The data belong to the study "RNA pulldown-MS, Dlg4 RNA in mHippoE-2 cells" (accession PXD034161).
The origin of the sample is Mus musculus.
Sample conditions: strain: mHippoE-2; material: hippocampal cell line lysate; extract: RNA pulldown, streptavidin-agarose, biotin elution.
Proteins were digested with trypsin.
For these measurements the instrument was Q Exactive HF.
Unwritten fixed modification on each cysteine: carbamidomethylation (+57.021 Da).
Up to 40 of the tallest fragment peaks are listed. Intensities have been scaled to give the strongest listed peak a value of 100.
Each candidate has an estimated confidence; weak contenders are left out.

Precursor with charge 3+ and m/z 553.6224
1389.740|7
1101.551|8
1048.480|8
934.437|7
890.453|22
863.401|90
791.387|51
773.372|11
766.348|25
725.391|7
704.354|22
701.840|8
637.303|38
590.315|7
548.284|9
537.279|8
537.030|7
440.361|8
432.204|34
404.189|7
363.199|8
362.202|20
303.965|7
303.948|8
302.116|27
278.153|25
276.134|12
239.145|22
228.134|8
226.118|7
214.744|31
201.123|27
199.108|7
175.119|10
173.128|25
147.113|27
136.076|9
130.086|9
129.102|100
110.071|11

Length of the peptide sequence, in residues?
15 amino acid residues.

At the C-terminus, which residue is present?
Lysine (K)

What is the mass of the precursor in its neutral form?
M = (m/z − 1.00728) × 3 = 1657.845 Da.

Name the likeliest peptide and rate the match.
KKPGM(+15.99)PNVSNDLSQK
Confidence: confident
Also possible: none

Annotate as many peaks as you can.
b2^2+	129.102
y7	791.387
y1	147.113
internal-PGM(+15.99)	302.116
y6	704.354
y8	890.453
y3	362.202
y7-H2O	773.372
y1-NH3	130.086
y10	1101.551
y13^2+	701.840
y5	590.315